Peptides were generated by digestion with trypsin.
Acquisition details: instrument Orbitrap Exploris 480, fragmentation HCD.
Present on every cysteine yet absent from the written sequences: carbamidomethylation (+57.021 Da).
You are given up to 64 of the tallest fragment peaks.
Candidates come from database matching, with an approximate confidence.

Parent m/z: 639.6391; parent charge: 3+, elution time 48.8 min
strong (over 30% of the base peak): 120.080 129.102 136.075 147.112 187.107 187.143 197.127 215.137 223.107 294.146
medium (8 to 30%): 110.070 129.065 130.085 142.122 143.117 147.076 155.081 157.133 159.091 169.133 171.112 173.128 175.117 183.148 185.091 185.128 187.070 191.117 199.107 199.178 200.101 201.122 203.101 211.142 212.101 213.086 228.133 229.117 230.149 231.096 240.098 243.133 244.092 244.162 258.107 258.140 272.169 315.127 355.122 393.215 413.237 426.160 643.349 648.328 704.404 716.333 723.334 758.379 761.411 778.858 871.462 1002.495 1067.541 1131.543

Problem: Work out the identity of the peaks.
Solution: 147.11 is y1 | 294.15 is y2 | 393.22 is y3 | 643.35 is y5 | 758.38 is y6 | 871.46 is y7 | 1002.50 is y8 | 1131.54 is y9 | 723.33 is y12^2 | 215.14 is b2 | 129.10 is y1-H2O | 130.09 is y1-NH3 | 230.15 is y2-CH4SO | 1067.54 is y9-CH4SO | 778.86 is y13-NH3^2 | 197.13 is b2-H2O | 187.14 is a2 | 315.13 is QDA internal | 110.07 is imm(H)

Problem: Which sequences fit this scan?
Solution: {"ITEQDAQEMIDHLVM(ox)K": "very high"}

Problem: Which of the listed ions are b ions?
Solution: b2.

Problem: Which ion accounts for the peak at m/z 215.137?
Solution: m/z: 215.137 | Ion: b2 | Description: the first 2 residues (IT), charge 1+

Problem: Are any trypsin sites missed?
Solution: None.

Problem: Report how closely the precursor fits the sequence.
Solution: The m/z calculates to 639.6413, so the error is -3.4 ppm.